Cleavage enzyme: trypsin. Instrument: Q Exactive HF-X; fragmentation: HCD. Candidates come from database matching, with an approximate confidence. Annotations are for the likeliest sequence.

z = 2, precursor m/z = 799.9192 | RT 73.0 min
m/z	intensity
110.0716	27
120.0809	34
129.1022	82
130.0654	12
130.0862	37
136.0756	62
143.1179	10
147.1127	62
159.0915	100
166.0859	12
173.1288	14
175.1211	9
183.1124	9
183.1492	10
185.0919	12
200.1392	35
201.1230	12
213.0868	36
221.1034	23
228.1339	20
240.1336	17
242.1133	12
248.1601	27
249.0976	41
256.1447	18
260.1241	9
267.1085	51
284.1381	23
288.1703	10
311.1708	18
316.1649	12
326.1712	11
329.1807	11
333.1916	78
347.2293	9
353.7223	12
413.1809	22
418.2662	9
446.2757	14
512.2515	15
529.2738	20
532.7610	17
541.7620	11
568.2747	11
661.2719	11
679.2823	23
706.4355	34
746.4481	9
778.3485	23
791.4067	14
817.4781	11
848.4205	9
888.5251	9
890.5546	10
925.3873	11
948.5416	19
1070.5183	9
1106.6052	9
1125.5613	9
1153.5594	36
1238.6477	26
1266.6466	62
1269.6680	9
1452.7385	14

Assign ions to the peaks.
y1 at 147.1127, y2 at 333.1916, y3 at 446.2757, b5 at 529.2738, b7 at 791.4067, b8 at 848.4205, b10^2 at 541.7620, b11 at 1153.5594, b12 at 1266.6466, b13 at 1452.7385, y1-H2O at 129.1022, y1-NH3 at 130.0862, y2-NH3 at 316.1649, b3-NH3 at 284.1381, b5-NH3 at 512.2515, b10-H2O^2 at 532.7610, b11-H2O^2 at 568.2747, a11 at 1125.5613, a12 at 1238.6477, F immonium at 120.0809, Y immonium at 136.0756, W immonium at 159.0915

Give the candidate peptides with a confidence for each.
SGRIDVYGFSALWK (0.99)